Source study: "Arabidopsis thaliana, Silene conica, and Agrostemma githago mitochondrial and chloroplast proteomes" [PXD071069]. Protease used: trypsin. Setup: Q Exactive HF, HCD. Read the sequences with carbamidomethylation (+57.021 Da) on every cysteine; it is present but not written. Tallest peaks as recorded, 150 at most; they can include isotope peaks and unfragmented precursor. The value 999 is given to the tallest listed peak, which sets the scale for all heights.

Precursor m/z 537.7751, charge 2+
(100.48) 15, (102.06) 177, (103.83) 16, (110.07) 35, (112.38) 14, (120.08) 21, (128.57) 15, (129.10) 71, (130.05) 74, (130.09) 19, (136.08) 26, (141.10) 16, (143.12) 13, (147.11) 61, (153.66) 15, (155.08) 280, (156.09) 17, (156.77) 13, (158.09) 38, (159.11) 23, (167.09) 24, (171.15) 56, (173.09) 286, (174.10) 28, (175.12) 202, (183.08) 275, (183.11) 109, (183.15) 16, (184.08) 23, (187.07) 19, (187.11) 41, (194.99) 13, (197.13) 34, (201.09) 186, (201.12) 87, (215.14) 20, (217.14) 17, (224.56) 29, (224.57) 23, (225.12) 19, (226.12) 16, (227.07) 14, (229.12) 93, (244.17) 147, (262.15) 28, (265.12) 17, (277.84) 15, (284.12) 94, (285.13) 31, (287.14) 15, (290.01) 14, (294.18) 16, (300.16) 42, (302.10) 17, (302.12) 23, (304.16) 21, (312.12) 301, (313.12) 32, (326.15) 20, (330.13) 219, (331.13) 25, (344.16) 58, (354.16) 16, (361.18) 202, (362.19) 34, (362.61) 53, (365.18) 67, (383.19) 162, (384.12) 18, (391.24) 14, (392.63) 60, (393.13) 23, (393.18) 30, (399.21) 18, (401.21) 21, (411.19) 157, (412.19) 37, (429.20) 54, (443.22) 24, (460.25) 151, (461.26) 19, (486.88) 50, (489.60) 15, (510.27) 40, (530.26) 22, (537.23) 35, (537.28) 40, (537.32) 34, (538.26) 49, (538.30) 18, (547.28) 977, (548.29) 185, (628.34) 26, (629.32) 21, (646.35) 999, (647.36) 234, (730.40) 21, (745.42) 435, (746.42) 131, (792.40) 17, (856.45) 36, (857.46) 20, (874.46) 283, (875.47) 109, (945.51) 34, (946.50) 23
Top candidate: EAEVVSVGER
Confidence: confident, 99%
Modifications: none | Theoretical neutral mass: 1073.5353 Da | Precursor mass error: +0.3 ppm | Intensity explained: 74% | Bonds covered: 9 of 9 | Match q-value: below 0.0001 | Order not shown by the fragments: none
Ion assignments:
175.12 → y1
304.16 → y2
361.18 → y3
460.25 → y4
547.28 → y5
646.35 → y6
745.42 → y7
874.46 → y8
945.51 → y9
201.09 → b2
330.13 → b3
429.20 → b4
158.09 → y1-NH3
287.14 → y2-NH3
344.16 → y3-NH3
443.22 → y4-NH3
530.26 → y5-NH3
628.34 → y6-H2O
629.32 → y6-NH3
856.45 → y8-H2O
183.08 → b2-H2O
312.12 → b3-H2O
411.19 → b4-H2O
102.06 → a1
173.09 → a2
401.21 → a4
159.11 → internal VS-CO
187.07 → internal GE
187.11 → internal VS
201.12 → internal EV-CO
229.12 → internal EV
300.16 → internal AEV
174.10 → a2 M+1
184.08 → b2-H2O M+1
313.12 → b3-H2O M+1
331.13 → b3 M+1
362.19 → y3 M+1
412.19 → b4-H2O M+1
461.26 → y4 M+1
548.29 → y5 M+1
647.36 → y6 M+1
746.42 → y7 M+1
857.46 → y8-H2O M+1
875.47 → y8 M+1
946.50 → y9 M+1